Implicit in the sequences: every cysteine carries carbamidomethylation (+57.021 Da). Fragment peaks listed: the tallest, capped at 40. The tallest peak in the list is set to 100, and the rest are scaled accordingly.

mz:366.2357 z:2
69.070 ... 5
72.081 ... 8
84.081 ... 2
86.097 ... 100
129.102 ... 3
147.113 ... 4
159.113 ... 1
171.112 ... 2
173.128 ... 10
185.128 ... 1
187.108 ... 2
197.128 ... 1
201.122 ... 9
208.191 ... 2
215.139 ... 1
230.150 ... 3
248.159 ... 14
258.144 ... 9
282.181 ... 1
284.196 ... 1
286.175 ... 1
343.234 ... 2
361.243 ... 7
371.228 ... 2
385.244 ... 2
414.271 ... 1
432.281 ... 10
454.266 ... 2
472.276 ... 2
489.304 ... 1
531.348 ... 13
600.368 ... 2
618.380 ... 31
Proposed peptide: ISVALTK
ID confidence: secure
Alternatives: n/a
PTMs: none; Elemental formula: C33H62N8O10; Precursor mass error: -2.8 ppm; Matched intensity: 96%; Bond coverage: 6 of 6; Taxon: Amycolatopsis mediterranei; Precursor neutral mass: 730.457 Da
Interpreted peaks:
69.070 ... 5 none
72.081 ... 8 immonium V
84.081 ... 2 immonium K-17
86.097 ... 100 immonium L/I
129.102 ... 3 y1-18
147.113 ... 4 y1
159.113 ... 1 internal SV-28
171.112 ... 2 internal VA
173.128 ... 10 a2
185.128 ... 1 internal AL
187.108 ... 2 internal SV
197.128 ... 1 internal LT-18
201.122 ... 9 b2
208.191 ... 2 none
215.139 ... 1 internal LT
230.150 ... 3 y2-18
248.159 ... 14 y2
258.144 ... 9 internal SVA
282.181 ... 1 b3-18
284.196 ... 1 internal VAL
286.175 ... 1 internal ALT
343.234 ... 2 y3-18
361.243 ... 7 y3
371.228 ... 2 b4
385.244 ... 2 internal VALT
414.271 ... 1 y4-18
432.281 ... 10 y4
454.266 ... 2 none
472.276 ... 2 none
489.304 ... 1 none
531.348 ... 13 y5
600.368 ... 2 y6-18
618.380 ... 31 y6

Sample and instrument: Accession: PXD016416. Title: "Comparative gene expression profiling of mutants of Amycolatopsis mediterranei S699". Derived from Amycolatopsis mediterranei S699. Experimental condition: material: cells. Peptides were produced with trypsin as the protease. Mass spectrometer used: Q Exactive.